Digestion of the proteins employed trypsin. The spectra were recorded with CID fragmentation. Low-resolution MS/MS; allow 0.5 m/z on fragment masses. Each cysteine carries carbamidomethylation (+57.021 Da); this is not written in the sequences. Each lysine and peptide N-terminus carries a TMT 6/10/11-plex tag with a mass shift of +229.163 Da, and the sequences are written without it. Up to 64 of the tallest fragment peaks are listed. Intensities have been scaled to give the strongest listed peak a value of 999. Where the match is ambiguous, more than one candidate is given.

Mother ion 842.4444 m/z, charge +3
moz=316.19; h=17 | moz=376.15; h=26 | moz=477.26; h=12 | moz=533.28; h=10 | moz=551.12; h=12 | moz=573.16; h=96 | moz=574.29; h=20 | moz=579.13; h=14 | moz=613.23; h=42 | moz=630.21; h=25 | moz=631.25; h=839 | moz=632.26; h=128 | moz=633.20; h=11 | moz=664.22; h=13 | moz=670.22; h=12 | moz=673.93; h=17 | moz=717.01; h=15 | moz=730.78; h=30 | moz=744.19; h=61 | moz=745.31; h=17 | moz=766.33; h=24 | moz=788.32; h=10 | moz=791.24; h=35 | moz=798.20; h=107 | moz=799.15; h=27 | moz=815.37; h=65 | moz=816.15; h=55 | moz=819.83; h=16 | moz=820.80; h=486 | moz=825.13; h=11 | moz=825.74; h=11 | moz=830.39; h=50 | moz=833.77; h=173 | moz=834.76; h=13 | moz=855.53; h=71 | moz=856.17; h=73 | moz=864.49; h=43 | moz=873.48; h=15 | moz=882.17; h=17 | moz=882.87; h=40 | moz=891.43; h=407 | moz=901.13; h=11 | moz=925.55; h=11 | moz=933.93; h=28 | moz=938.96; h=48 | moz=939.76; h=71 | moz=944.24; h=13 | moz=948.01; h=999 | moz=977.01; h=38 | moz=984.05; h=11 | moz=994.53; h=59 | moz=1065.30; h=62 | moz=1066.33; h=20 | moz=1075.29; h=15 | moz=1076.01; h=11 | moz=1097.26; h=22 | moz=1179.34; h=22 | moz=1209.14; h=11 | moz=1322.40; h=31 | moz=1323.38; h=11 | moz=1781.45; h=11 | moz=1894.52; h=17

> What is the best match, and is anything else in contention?
ASGQPQPVANCQNEALPGTK
Probability: 99%

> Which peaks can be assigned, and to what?
948.01 b16(2+), 631.25 y4, 891.43 b15(2+), 632.26 y4+i, 798.20 b6, 573.16 b4, 815.37 y6, 1065.30 b9, 744.19 y5, 994.53 b8, 938.96 b16-18(2+), 864.49 y14(2+), 613.23 y4-18, 977.01 y16(2+), 791.24 b13(2+), 730.78 y11(2+), 799.15 b6+i, 376.15 y1, 766.33 y12(2+), 1179.34 b10, 574.29 b4+i, 1066.33 b9+i, 745.31 y5+i

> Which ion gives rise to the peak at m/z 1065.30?
The ion observed at m/z 1065.30 is b9. It represents the first 9 residues (ASGQPQPVA), charge 1+.

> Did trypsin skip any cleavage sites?
Zero.